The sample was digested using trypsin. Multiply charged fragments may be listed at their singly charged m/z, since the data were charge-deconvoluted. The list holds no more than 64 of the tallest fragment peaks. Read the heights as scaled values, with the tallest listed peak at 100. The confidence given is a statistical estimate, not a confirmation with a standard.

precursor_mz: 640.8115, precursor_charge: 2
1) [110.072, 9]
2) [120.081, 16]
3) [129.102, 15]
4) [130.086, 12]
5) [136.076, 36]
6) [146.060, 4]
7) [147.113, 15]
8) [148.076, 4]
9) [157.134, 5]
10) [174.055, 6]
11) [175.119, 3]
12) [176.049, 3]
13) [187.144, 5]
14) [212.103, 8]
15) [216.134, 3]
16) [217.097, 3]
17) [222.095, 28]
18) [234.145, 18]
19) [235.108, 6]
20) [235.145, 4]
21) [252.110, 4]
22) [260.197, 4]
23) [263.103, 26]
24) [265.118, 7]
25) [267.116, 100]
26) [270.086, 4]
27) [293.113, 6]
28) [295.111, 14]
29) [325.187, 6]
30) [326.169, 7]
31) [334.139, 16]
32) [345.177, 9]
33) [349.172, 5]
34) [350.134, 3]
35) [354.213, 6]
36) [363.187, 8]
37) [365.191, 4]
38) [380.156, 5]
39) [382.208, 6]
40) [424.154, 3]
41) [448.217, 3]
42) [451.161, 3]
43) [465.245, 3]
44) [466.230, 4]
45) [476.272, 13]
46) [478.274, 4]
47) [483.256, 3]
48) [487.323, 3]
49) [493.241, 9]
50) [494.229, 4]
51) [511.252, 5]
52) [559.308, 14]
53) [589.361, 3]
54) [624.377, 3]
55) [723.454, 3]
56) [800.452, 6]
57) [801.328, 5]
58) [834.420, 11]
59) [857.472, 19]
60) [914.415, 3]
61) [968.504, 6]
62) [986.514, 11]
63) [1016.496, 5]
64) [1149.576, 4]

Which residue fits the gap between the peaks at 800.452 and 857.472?
Gap: 57.020 | Match: glycine (G) | Residue mass: 57.021

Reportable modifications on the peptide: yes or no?
The answer is no.

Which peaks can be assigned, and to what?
[(129.102, "y_1-H2O"), (130.086, "y_1-NH3"), (136.076, "immonium Y"), (147.113, "y_1"), (212.103, "int(PN)"), (216.134, "y_2-H2O"), (234.145, "y_2"), (265.118, "int(YE-CO)"), (267.116, "a_2"), (293.113, "int(YE)"), (295.111, "b_2"), (325.187, "int(PNI)"), (345.177, "y_3-H2O"), (350.134, "int(YEG)"), (363.187, "y_3"), (382.208, "int(GPNI)"), (424.154, "b_3"), (476.272, "y_4"), (589.361, "y_5"), (800.452, "y_7"), (857.472, "y_8"), (968.504, "y_9-H2O"), (986.514, "y_9"), (1149.576, "y_10")]

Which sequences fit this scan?
  MYEGPNIIESK | high

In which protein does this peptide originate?
Uncharacterized protein LOC118277469 isoform X1 (LOC118277469, A0A9R0EX24, Spodoptera frugiperda), residues 1521 to 1531 (not unique: other genes encoding it, 2).

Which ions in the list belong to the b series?
b2 and b3.

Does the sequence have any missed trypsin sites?
No, none.